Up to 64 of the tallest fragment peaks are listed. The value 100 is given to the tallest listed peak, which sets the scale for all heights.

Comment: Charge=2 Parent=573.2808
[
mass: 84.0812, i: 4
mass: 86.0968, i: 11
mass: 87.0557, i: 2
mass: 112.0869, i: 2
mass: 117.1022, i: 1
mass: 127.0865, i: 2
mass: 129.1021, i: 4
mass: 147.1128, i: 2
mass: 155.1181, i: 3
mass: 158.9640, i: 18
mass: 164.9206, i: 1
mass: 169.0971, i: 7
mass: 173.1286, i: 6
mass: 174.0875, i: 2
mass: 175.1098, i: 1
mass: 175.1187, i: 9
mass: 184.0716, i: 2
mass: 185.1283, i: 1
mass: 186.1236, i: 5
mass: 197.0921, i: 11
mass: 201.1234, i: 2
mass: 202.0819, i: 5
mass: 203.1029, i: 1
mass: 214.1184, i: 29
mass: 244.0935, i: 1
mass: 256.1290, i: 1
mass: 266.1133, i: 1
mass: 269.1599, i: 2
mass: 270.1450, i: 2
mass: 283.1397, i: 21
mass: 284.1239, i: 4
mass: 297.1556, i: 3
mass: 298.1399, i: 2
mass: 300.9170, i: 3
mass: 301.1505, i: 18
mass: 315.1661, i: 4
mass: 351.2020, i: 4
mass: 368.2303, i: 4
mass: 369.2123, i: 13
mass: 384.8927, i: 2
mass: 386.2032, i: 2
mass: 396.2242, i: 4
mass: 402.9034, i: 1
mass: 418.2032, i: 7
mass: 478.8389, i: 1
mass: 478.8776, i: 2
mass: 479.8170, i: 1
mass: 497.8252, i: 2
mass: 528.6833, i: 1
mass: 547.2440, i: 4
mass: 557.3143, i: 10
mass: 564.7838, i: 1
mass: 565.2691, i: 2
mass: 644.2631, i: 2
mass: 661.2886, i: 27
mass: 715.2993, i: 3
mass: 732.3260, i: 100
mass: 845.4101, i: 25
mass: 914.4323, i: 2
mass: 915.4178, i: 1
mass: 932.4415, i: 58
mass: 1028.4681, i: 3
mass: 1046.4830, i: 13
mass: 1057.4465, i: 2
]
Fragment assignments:
86.0968,imm L/I
87.0557,imm N
112.0869,imm R-NH3
173.1286,int SI-CO
174.0875,int NS-CO
175.1187,y1
184.0716,int NS-H2O
185.1283,int IA
186.1236,a2
197.0921,b2-NH3
201.1234,int SI
202.0819,int NS
214.1184,b2
244.0935,int NE
283.1397,b3-H2O
284.1239,b3-NH3
297.1556,int NSI-H2O
301.1505,b3
315.1661,int NSI
386.2032,int NSIA
396.2242,b4-H2O
418.2032,y3
547.2440,y4
644.2631,y5-NH3
661.2886,y5
715.2993,y6-NH3
732.3260,y6
845.4101,y7
914.4323,y8-H2O
915.4178,y8-NH3
932.4415,y8
1028.4681,y9-H2O
1046.4830,y9
Putative peptide: VNSIANENER
Match confidence: confident, 99%
Modifications: none
Molecular formula: C45H76N16O19
Precursor mass error: -0.2 ppm
Intensity explained: 79%
Bonds covered: 8 of 9
Source protein: Blue (type 1) copper domain-containing protein (NVIE_024190, A0A060HJE2)
Neutral mass: 1144.547 Da
Residues whose order the peaks leave open: N8-E9

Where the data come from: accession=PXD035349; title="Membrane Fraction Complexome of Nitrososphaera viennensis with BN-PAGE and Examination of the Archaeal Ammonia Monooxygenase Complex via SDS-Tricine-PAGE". The sample was taken from Nitrososphaera viennensis EN76. Sample details: strain: EN76; material: membrane fraction; medium: freshwater medium with ammonium chloride and pyruvate; setting: continuous bioreactor culture; extract: n-dodecyl-beta-D-maltoside solubilised membrane proteins, gel bands. Digest: trypsin. Mass spectrometer used: Q Exactive HF. Where isotope peaks gave a fragment's charge, it was converted to its singly charged m/z.